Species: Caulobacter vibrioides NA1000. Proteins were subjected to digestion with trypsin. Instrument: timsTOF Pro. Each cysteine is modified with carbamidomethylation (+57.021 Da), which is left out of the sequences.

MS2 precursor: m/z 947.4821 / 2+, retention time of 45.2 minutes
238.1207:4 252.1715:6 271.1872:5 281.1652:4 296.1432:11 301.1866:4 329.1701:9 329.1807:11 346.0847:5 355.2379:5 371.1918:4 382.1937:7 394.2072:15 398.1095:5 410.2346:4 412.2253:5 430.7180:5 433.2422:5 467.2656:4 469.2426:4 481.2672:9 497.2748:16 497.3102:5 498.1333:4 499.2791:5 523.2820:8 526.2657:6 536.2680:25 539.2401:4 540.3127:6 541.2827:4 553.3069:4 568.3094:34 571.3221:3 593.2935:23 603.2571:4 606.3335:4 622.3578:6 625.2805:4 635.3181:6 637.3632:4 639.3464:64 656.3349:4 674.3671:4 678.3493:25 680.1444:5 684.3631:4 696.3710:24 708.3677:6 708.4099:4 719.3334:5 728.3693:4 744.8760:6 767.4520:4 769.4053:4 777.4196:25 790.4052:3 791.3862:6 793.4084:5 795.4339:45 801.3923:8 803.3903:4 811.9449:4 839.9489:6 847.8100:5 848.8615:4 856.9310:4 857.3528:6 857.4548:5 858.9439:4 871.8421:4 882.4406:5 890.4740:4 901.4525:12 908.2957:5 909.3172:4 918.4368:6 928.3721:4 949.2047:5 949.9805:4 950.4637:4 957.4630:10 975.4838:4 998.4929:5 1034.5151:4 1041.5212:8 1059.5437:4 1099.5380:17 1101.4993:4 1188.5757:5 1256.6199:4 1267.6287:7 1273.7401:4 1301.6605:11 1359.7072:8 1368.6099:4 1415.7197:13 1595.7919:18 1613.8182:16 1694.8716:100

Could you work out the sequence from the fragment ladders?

Precursor: m/z 947.4821; charge: 2+; neutral mass: 1892.950 Da.

With water plus a proton (19.018) as the starting point, the y ladder from the C-terminus reads:
y 382.1937: +363.1759 = a stretch that the mass alone does not identify
y 536.2680: +154.0743 = a gap that could be G + P
y 593.2935: +57.0255 = G
y 998.4929: +405.1994 = a stretch that the mass alone does not identify
y 1099.5380: +101.0451 = T
Step from the last y ion to MH+: 794.42 = a stretch that the mass alone does not identify

We read the b series from the N-terminus, starting from a proton (1.007):
b 329.1807: +328.1734 = a stretch that the mass alone does not identify
b 497.2748: +168.0941 = a gap that could be A + P
b 568.3094: +71.0346 = A
b 639.3464: +71.0370 = A
b 696.3710: +57.0246 = G
b 795.4339: +99.0629 = V
b 1059.5437: +264.1098 = a gap that could be T + Y
b 1188.5757: +129.0320 = E
b 1301.6605: +113.0848 = L/I
b 1415.7197: +114.0592 = possibly N, or G + G
b 1613.8182: +198.0985 = a gap that could be P + T
From the last b ion to the whole peptide (MH+ - H2O): 262.13 = a gap that could be V + Y

Given the precursor mass, the b ion at 1059.5437 and the y ion at 998.4929 break bonds that are 163.07 apart: Y
Given the precursor mass, the b ion at 1415.7197 and the y ion at 536.2680 break bonds that are 57.02 apart: G
Given the precursor mass, the b ion at 1415.7197 and the y ion at 382.1937 break bonds that are 97.05 apart: P
Given the precursor mass, the b ion at 1613.8182 and the y ion at 382.1937 break bonds that are 101.05 apart: T

What the steps support is <328.1734><168.0941>AAGVTYELGGPT<262.13>; they leave the rest open. L is written for L/I.

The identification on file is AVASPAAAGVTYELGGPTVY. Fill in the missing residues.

328.1734 = AVAS (calculated 328.175)
168.0941 = PA (calculated 168.090)
262.13 = VY (calculated 262.132)
Total: 1892.952 Da calculated, 1892.950 Da from the precursor.

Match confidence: 0.99
Peak labels:
- a4, 301.19
- b4, 329.18
- y3, 382.19
- b6, 497.27
- y5, 536.27
- a7, 540.31
- b7, 568.31
- y6, 593.29
- b8, 639.35
- b9-H2O, 678.35
- b9, 696.37
- b10-H2O, 777.42
- b10, 795.43
- y9, 998.49
- b12-H2O, 1041.52
- b12, 1059.54
- y10, 1099.54
- b13, 1188.58
- b14, 1301.66
- b16, 1415.72
- b18-H2O, 1595.79
- b18, 1613.82
- b19-H2O, 1694.87